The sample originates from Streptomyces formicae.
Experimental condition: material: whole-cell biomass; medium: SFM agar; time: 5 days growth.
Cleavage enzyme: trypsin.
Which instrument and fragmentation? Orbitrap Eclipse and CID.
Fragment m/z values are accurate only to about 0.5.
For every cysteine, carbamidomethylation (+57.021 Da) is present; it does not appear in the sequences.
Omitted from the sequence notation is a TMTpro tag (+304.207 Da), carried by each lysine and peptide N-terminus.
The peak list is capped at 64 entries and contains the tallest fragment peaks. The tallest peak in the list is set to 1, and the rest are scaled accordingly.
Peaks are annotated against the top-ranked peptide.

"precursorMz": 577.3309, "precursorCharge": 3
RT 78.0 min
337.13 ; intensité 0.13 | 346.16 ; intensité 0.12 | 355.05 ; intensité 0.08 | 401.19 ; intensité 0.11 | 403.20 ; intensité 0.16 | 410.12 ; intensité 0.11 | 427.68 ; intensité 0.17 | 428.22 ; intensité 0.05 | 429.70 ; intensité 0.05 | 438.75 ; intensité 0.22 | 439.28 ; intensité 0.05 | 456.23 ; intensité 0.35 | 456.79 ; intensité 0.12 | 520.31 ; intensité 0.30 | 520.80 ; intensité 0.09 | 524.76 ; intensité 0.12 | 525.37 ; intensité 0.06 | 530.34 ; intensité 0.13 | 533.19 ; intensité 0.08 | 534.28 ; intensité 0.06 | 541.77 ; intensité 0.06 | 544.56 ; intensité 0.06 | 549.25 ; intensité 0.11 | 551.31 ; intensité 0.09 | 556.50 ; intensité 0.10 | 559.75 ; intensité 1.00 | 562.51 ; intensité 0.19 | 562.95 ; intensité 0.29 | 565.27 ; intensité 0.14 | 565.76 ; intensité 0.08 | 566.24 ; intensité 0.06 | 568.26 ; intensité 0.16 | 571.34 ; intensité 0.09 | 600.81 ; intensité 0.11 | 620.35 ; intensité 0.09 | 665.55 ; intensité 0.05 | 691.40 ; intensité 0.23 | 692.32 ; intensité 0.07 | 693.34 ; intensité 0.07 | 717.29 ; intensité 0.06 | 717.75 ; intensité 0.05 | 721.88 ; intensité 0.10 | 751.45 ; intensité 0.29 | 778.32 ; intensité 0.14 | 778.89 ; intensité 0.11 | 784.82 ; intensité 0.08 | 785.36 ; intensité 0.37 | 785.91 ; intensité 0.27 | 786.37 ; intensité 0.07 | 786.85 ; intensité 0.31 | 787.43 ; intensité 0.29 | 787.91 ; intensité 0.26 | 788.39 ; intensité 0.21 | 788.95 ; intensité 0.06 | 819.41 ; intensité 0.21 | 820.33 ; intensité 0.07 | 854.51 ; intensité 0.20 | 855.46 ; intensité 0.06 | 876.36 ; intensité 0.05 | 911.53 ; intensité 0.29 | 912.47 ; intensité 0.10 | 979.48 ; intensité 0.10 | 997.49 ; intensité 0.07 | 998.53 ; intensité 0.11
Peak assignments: 401.19 (y3 +LLR) | 530.34 (y4 +E) | 854.51 (y7 +PNL) | 427.68 (y7^2) | 911.53 (y8 +G) | 456.23 (y8^2) | 520.31 (y9^2 +Q) | 691.40 (b4) | 819.41 (b5 +Q) | 876.36 (b6 +G) | 438.75 (b6^2) | 600.81 (b9^2 +PNL) | 665.55 (b10^2 +E) | 721.88 (b11^2 +L) | 429.70 (b6-H2O^2) | 571.34 (parent-H2O^3) | 692.32 (b4 iso1) | 820.33 (b5 iso1) | 855.46 (y7 iso1) | 912.47 (y8 iso1)
Proposed sequence: DGTLQGPNLELLR (high)
Mass error: +0.8 ppm
Explained intensity: 31%
Protein match: Phosphoribosyl isomerase A (priA, A0A291Q6C7)
Residues: 171-183
Species: Streptomyces formicae
Neutral mass: 1728.971 Da